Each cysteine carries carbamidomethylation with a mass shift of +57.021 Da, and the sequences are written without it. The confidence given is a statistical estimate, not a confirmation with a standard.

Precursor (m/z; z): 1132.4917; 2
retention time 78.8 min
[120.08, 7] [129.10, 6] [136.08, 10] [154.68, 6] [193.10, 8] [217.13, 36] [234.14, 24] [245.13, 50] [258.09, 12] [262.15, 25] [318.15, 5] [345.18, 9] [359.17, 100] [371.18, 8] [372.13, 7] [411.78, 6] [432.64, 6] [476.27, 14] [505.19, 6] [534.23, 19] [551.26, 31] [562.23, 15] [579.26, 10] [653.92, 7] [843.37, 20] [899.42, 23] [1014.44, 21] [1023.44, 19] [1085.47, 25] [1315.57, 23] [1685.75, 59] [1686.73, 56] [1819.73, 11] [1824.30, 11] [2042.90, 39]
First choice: GYPFNPCLTEADYMELESK
Assignment confidence: 0.90
Elemental formula: C100H146N22O34S2; Theoretical neutral mass: 2262.9813 Da; Precursor mass error: -5.5 ppm; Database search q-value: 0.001
Annotated peaks: 234.14 y_2 | 476.27 y_4 | 899.42 y_7 | 1014.44 y_8 | 1085.47 y_9 | 1315.57 y_11 | 1685.75 y_14 | 843.37 y_14^2 | 318.15 b_3 | 579.26 b_5 | 129.10 y_1-H2O | 345.18 y_3-H2O | 534.23 y_9-H2O^2 | 562.23 b_5-NH3 | 193.10 a_2 | 551.26 a_5 | 359.17 int. PFN | 371.18 int. PCL | 120.08 imm(F) | 136.08 imm(Y)

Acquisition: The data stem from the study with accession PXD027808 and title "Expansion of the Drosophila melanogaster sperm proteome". Sampled organism(s): Drosophila melanogaster. Sample details: strain: w1118; material: sperm from seminal vesicles; time: 7 days old; medium: cornmeal medium. Cleavage enzyme: trypsin. MS instrument: Q Exactive.